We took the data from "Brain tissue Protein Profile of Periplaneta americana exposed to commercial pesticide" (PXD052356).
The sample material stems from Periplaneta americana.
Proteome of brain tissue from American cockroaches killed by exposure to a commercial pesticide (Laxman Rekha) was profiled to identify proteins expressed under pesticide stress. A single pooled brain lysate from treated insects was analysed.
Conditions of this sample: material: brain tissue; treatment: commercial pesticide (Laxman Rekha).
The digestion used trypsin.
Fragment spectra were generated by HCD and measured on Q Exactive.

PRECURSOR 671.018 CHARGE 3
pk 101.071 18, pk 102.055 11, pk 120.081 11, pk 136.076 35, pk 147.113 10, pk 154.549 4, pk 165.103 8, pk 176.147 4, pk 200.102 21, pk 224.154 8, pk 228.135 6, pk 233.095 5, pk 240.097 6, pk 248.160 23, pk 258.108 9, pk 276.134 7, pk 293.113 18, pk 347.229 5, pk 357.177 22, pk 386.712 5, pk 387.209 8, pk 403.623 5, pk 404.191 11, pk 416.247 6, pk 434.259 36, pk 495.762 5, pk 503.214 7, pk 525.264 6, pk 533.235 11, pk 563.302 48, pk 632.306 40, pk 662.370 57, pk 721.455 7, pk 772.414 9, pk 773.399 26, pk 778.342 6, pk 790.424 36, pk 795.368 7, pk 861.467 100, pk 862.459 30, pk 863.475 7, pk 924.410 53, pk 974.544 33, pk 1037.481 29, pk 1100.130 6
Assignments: y1+ +K = 147.113, y2+ +T = 248.160, y3+ +V = 347.229, y4+ +S = 434.259, y5+ +E = 563.302, y6+ +V = 662.370, y7+ +Q = 790.424, y8+ +A = 861.467, y9+ +L = 974.544, b2+ +FQ = 276.134, b3+ +Q = 404.191, b4+ +E = 533.235, b5+ +V = 632.306, b6+ +Y = 795.368, b7+ +E = 924.410, b8+ +L = 1037.481, y4-H2O+ = 416.247, y7-H2O+ = 772.414, y7-NH3+ = 773.399, y7-H2O++ = 386.712, y7-NH3++ = 387.209, b6-NH3+ = 778.342, internal AQ = 200.102, internal QV = 228.135, internal QE-H2O = 240.097, internal QE = 258.108, internal YE = 293.113, internal QEV = 357.177, Q immonium = 101.071, E immonium = 102.055, F immonium = 120.081, Y immonium = 136.076
Top hit: FQQEVYELLAQVESVTK
Confidence: secure
Runners-up: none close
Modified residues: none; Monoisotopic mass: 2010.0310 Da; Order not shown by the fragments: F1-Q2